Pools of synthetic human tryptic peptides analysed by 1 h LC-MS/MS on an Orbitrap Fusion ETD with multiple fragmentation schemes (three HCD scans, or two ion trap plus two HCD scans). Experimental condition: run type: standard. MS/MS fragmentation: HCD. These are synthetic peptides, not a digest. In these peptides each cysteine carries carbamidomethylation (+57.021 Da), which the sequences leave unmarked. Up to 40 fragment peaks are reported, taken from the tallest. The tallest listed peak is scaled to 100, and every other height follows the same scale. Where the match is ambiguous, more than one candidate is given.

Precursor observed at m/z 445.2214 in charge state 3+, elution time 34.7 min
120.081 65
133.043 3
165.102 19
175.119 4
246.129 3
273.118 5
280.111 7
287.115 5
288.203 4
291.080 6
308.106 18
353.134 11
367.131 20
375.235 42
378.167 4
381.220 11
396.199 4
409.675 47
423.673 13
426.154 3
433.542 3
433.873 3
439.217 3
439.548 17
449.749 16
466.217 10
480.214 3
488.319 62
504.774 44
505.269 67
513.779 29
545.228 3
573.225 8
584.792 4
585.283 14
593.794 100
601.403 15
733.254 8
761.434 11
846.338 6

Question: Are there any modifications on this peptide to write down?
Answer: None to report.

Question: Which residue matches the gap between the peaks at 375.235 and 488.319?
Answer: The gap comes to 113.084. The residue that fits is leucine or isoleucine (L/I), residue mass 113.084.

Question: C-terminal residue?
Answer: Residue: arginine (R).

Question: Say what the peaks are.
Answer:
ion	m/z
y(1)	175.119
y(2)	288.203
y(3)	375.235
y(4)	488.319
y(5)	601.403
y(6)	761.434
y(6)^2	381.220
y(7)^2	449.749
y(8)^2	513.779
y(9)^2	593.794
y(9)^3	396.199
b(2)	308.106
b(4)	573.225
b(4)^2	287.115
b(5)	733.254
b(5)^2	367.131
b(6)	846.338
b(6)^2	423.673
b(7)^2	480.214
y(8)-H2O^2	504.774
y(8)-NH3^2	505.269
y(9)-H2O^2	584.792
y(9)-NH3^2	585.283
a(2)	280.111
a(4)	545.228
p-H2O^3	439.217
p-NH3^3	439.548
internal CQH	426.154
imm(F)	120.081
imm(C(cam))	133.043

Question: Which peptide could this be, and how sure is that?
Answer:
1. FCQHCILSLR (99%)